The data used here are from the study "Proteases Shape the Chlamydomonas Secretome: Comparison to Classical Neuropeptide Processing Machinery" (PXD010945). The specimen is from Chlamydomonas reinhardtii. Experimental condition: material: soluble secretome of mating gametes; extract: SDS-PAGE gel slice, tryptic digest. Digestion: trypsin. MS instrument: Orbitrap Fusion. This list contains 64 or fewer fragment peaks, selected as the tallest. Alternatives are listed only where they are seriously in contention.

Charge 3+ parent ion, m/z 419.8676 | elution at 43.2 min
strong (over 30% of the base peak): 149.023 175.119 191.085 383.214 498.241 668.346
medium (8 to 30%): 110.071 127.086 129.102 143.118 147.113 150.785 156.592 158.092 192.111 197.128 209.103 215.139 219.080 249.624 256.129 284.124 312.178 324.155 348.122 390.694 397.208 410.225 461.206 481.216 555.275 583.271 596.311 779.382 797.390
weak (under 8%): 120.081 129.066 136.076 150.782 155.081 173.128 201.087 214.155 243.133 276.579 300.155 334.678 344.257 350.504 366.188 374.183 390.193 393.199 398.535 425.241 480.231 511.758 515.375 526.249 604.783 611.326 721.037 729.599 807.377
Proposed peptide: M(+15.99)AEIEGLDAHR (99%)
Modified residues: oxidation on M1; Explained intensity: 64%; Bonds covered: 9 of 10; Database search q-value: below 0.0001; Source protein: Histidinol dehydrogenase, chloroplastic (CHLRE_02g077350v5, A0A2K3E0A8); Residues: 414-424; Species: Chlamydomonas reinhardtii; Measured neutral mass: 1256.581 Da; Order taken from the database: M1-A2
Assignments:
| m/z | ion |
|---|---|
| 110.071 | imm(H) |
| 155.081 | b2-CH4SO |
| 156.592 | y2++ |
| 158.092 | y1-NH3 |
| 175.119 | y1 |
| 191.085 | a2 |
| 192.111 | y3++ |
| 201.087 | AE internal |
| 209.103 | AH internal |
| 215.139 | EI-CO internal |
| 219.080 | b2 |
| 243.133 | EI internal |
| 249.624 | y4++ |
| 284.124 | b3-CH4SO |
| 300.155 | IEG internal |
| 312.178 | y2 |
| 334.678 | y6++ |
| 348.122 | b3 |
| 366.188 | y3-NH3 |
| 383.214 | y3 |
| 390.193 | y7-H2O++ |
| 397.208 | b4-CH4SO |
| 398.535 | precursor-CH4SO+++ |
| 461.206 | b4 |
| 480.231 | y4-H2O |
| 481.216 | y4-NH3 |
| 498.241 | y4 |
| 526.249 | b5-CH4SO |
| 583.271 | b6-CH4SO |
| 611.326 | y5 |
| 668.346 | y6 |
| 779.382 | y7-H2O |
| 797.390 | y7 |